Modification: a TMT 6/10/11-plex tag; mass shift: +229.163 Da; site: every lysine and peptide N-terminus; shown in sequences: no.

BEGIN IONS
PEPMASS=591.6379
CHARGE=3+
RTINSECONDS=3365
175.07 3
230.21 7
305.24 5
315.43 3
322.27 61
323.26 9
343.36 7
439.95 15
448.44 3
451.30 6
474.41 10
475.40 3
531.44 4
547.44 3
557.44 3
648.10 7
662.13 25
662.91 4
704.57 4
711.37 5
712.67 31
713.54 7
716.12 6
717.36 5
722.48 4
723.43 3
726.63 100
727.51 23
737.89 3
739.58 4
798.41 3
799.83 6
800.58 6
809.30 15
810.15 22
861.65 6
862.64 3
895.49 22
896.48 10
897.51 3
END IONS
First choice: IMTFRPSMEEFR
Estimated confidence: secure
Also possible: nothing close
PTMs: only the fixed ones | Molecular formula: C76[13C]4H126N19[15N]O21S2 | Monoisotopic mass: 1771.8952 Da | Error: -1.9 ppm | Intensity explained: 66% | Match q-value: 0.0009 | Protein's organism: Homo sapiens | Observed mass: 1771.892 Da | Order not fixed by the main ion series: T3-F4, M8-E9
Fragment ions: y1 +R at 175.07, y2 +F at 322.27, y3 +E at 451.30, y5 +ME at 711.37, y6 +S at 798.41, y7 +P at 895.49, y7(2+) at 448.44, y11(2+) at 716.12, b1 +I at 343.36, b2 +M at 474.41, b4 +TF at 722.48, b9(2+) at 662.13, b10(2+) +E at 726.63, y2-NH3 at 305.24, b3-H2O at 557.44, b4-H2O at 704.57, b5-NH3 at 861.65, a1 at 315.43, a3 at 547.44, b5(2+) or y7-NH3(2+) at 439.95, b2 13C at 475.40, b5-NH3 13C at 862.64, y7 13C at 896.48

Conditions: organism=Homo sapiens. Conditions of this sample: extract: KDM4C chromatin immunoprecipitation (RIME). Enzymatic digestion was performed using trypsin. Fragmentation by CID; spectra measured on LTQ Orbitrap Velos. Expect fragment mass errors of up to 0.5 m/z.